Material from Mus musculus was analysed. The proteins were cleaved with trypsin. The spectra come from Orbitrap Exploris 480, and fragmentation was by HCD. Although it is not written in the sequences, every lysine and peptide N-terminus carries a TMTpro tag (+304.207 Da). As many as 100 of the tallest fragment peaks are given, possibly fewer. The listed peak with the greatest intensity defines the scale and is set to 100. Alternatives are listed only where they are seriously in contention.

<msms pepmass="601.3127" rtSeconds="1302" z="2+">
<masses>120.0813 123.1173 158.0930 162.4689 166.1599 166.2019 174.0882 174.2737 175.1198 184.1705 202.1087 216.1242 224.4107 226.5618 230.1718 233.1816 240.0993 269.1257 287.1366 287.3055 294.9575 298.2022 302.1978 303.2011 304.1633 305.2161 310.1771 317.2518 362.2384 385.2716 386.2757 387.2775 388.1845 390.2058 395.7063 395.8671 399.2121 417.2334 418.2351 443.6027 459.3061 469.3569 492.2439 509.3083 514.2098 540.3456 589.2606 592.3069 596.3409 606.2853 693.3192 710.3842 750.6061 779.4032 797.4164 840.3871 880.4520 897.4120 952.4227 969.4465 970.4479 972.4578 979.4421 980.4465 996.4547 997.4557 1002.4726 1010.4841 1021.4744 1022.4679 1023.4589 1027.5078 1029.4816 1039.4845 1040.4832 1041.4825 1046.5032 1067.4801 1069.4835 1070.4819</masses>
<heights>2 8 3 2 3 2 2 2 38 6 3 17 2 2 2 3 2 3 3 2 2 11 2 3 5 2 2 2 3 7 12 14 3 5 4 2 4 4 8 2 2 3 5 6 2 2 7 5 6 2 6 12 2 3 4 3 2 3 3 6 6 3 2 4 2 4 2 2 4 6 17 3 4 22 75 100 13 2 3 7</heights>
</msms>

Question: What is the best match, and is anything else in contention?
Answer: {"GFSNSTER": 0.99}

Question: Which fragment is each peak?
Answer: {"y_1": 175.12, "y_2": 304.16, "y_4": 492.24, "y_5": 606.29, "y_6": 693.32, "y_7": 840.39, "b_1": 362.24, "b_2": 509.31, "b_3": 596.34, "b_4": 710.38, "b_5": 797.42, "b_7": 1027.51, "y_1-17": 158.09, "y_2-17": 287.14, "y_3-17": 388.18, "y_5-17": 589.26, "b_5-18": 779.40, "b_6-18": 880.45, "b_7-17": 1010.48, "precursor-18^2+": 592.31, "imm F": 120.08, "cleaved tag": 305.22}

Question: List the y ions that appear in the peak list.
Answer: y1, y2, y4, y5, y6 and y7.

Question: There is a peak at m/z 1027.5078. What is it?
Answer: m/z: 1027.5078 | Ion: b_7 | Description: the first 7 residues (GFSNSTE), charge 1+

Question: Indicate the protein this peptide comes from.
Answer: Inactive tyrosine-protein kinase PEAK1 (Peak1, Q69Z38), residues 687 to 694.

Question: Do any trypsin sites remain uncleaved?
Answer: No missed cleavages.